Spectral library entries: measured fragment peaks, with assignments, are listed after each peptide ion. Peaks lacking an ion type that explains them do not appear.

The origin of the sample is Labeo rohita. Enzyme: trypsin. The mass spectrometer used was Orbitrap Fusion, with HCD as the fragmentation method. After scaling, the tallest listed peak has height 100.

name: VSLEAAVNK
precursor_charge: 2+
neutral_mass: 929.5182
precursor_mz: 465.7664
mz: [129.101, 147.112, 159.112, 187.106, 244.128, 261.154, 272.122, 282.180, 314.170, 330.165, 360.223, 385.206, 431.259, 502.297, 613.330, 631.339, 744.424, 831.455]
height: [46, 18, 69, 45, 17, 89, 16, 26, 16, 15, 32, 20, 35, 77, 17, 81, 71, 100]
assignment: ["y1-H2O", "y1", "a2", "b2", "y2-NH3", "y2", "internal EAA", "b3-H2O", "internal LEA", "internal SLE", "y3", "internal LEAA", "y4", "y5", "y6-H2O", "y6", "y7", "y8"]
Match probability: 99%

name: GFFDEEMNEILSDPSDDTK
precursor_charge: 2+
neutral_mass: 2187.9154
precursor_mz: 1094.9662
mz: [120.080, 129.101, 177.101, 205.096, 248.159, 263.102, 363.185, 374.117, 392.146, 415.144, 467.193, 478.213, 644.288, 662.293, 777.322, 864.353, 977.430, 1090.521, 1099.401, 1219.566, 1333.596]
height: [31, 4, 17, 7, 13, 6, 8, 6, 6, 8, 6, 8, 5, 100, 25, 30, 36, 19, 5, 9, 15]
assignment: ["immonium F", "y1-H2O", "a2", "b2", "y2", "internal FD", "y3", "internal DEE", "internal FDE", "internal DPSD", "b4", "y4", "y6-H2O", "y6", "y7", "y8", "y9", "y10", "b9", "y11", "y12"]
Match probability: 99%

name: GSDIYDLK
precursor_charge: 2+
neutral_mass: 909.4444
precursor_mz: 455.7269
mz: [117.064, 127.049, 129.101, 130.085, 136.074, 147.111, 242.075, 260.195, 392.179, 536.228, 538.282, 651.367, 766.391]
height: [10, 12, 76, 37, 100, 69, 16, 29, 15, 17, 30, 16, 12]
assignment: ["a2", "b2-H2O", "y1-H2O", "y1-NH3", "immonium Y", "y1", "b3-H2O", "y2", "internal DIY", "b5", "y4", "y5", "y6"]
Match probability: 90%

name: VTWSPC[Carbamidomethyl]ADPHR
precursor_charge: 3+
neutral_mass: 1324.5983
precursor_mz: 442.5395
mz: [110.070, 158.091, 159.090, 173.127, 175.117, 201.122, 205.117, 409.227, 426.690, 444.151, 755.322, 852.371, 939.404]
height: [25, 18, 40, 40, 81, 20, 19, 100, 49, 23, 31, 45, 21]
assignment: ["immonium H", "y1-NH3", "immonium W", "a2", "y1", "b2", "y3^2+", "y3", "y7^2+", "internal PC[Carbamidomethyl]AD", "y6", "y7", "y8"]
Match probability: 99%